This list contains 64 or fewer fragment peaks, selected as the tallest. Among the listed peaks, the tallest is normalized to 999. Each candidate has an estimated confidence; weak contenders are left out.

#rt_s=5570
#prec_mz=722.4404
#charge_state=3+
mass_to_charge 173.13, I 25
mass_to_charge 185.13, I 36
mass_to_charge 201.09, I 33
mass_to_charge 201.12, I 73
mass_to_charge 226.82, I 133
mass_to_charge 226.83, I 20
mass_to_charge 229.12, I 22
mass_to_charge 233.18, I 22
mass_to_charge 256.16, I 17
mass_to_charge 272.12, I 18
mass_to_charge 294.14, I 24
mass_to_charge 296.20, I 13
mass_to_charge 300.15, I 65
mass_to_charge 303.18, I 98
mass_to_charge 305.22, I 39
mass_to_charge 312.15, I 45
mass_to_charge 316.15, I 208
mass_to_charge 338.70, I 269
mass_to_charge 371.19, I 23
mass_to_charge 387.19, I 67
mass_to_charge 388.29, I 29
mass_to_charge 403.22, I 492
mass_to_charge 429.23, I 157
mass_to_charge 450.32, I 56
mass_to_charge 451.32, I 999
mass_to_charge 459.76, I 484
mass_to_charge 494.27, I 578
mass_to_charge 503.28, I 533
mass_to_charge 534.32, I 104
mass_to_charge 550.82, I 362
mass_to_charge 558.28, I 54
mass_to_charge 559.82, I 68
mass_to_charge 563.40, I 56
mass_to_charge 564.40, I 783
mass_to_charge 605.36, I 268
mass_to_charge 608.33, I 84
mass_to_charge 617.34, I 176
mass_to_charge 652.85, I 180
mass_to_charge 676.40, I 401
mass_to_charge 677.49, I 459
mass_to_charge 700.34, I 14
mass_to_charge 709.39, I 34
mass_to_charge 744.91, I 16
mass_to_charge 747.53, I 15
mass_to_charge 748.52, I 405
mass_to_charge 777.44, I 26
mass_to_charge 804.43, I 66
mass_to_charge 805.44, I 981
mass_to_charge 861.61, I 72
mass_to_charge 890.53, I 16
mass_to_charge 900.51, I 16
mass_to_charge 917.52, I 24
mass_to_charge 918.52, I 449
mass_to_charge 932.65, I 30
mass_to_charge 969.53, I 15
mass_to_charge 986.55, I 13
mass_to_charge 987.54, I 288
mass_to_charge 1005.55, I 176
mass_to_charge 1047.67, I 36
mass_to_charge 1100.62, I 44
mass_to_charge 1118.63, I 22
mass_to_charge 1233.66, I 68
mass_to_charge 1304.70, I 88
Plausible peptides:
1. [+304.2071]-TQAAELSLDALALLK[+304.2071] (prob. 99%)
Chemical formula: C85[13C]14H171N19[15N]4O29 | Calculated monoisotopic mass: 2164.2964 Da | Precursor mass error: +1.4 ppm | Matched intensity: 62% | Cleavages seen: 13 of 14 | Protein match: Adventurous gliding motility protein U (Bd2374, Q6MKL4) | Protein positions: 506-520 | Species: Bdellovibrio bacteriovorus | Measured neutral mass: 2164.299 Da
Assigned peaks: 173.13 is int. LS-CO, 185.13 is int. AL, 201.09 is int. AE, 201.12 is int. LS, 229.12 is int. LD, 256.16 is int. ALA, 272.12 is int. AAE, 300.15 is int. LDA, 305.22 is tag ion, 316.15 is int. SLD, 371.19 is int. DALA, 387.19 is int. SLDA, 429.23 is int. LSLD, 451.32 is y1, 534.32 is b2, 564.40 is y2, 605.36 is b3, 676.40 is b4, 677.49 is y3, 748.52 is y4, 777.44 is a5, 805.44 is b5, 861.61 is y5, 890.53 is a6, 900.51 is b6-H2O, 918.52 is b6, 932.65 is y6, 987.54 is b7-H2O, 1005.55 is b7, 1047.67 is y7, 1100.62 is b8-H2O, 1118.63 is b8, 1233.66 is b9, 1304.70 is b10

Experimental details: Derived from Bdellovibrio bacteriovorus HD100. Sample details: strain: HD100 and K-12 MG1655; material: cell pellet; genotype: wild type; medium: Ca/HEPES buffer. Enzymatic digestion was performed using trypsin. Instrument for these spectra: Orbitrap Fusion Lumos.